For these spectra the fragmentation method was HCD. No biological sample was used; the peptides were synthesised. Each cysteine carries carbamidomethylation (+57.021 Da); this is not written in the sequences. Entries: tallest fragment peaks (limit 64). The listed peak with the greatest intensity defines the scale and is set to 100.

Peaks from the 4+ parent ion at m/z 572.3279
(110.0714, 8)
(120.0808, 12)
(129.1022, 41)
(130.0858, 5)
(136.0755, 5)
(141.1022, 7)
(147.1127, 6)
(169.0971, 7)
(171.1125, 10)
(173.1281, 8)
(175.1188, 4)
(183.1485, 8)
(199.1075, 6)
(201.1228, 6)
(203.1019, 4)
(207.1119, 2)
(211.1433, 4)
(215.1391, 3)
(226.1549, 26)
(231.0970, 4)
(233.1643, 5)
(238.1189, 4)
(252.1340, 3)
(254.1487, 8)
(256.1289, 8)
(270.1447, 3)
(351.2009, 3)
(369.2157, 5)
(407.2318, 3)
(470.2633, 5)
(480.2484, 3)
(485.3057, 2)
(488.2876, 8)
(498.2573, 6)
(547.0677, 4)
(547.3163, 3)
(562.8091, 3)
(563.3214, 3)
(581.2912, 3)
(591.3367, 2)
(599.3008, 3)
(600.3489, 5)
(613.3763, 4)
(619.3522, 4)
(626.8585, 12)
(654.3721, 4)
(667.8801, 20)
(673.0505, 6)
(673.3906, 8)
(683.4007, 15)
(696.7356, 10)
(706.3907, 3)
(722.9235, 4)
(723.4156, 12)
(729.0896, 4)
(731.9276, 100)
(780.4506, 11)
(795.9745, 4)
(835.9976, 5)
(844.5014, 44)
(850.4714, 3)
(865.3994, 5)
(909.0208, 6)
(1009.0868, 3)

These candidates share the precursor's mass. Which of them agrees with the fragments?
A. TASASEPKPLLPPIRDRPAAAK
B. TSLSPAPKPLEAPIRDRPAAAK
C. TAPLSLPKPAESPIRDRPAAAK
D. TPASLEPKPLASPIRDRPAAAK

Best fit: D

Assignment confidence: high, 99%
Labelled peaks: y1 at 147.11 | y6 at 613.38 | y11^2 at 591.34 | y12^2 at 626.86 | y13^2 at 683.40 | y14^2 at 731.93 | y14^3 at 488.29 | y15^2 at 795.97 | y16^2 at 844.50 | y17^2 at 909.02 | y19^2 at 1009.09 | y19^3 at 673.05 | y20^3 at 696.74 | y21^3 at 729.09 | y21^4 at 547.07 | b2 at 199.11 | b3 at 270.14 | b5 at 470.26 | b6 at 599.30 | y1-H2O at 129.10 | y1-NH3 at 130.09 | y2-NH3 at 201.12 | y14-H2O^2 at 722.92 | y14-NH3^2 at 723.42 | b3-H2O at 252.13 | b6-H2O at 581.29 | a2 at 171.11 | int. PA-CO at 141.10 | int. PA at 169.10 | int. PL-CO at 183.15 | int. PL at 211.14 | int. PK at 226.15 | int. PAS-H2O at 238.12 | int. PAS at 256.13 | int. PASL at 369.22 | int. PASLE at 498.26 | y21^4 isotope at 547.32 | y19^3 isotope at 673.39